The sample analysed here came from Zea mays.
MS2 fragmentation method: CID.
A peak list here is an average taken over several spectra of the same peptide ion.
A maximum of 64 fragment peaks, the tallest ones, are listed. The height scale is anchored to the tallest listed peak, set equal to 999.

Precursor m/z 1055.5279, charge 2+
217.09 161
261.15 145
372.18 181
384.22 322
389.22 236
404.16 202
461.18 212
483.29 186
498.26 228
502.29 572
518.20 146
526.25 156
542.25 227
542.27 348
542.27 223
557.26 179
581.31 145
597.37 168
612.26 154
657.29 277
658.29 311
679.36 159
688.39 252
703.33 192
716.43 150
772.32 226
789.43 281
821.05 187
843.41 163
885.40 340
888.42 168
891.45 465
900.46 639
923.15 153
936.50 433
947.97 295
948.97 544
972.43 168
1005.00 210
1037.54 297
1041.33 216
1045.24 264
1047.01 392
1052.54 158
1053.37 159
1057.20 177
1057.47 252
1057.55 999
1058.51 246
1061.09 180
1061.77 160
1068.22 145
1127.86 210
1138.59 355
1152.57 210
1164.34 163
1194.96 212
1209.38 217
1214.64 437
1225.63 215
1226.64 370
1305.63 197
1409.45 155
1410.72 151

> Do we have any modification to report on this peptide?
Nope.

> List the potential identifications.
SQNPVMDLSTTFTSVLQNK - 0.99

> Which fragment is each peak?
261.15 y2, 389.22 y3, 502.29 y4, 688.39 y6, 789.43 y7, 936.50 y8, 1037.54 y9, 1138.59 y10, 1225.63 y11, 947.97 y17^2+, 526.25 b5, 657.29 b6, 772.32 b7, 885.40 b8, 972.43 b9, 372.18 y3-17, 498.26 a5, 1047.01 parent-17^2+

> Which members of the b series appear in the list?
b5, b6, b7, b8 and b9.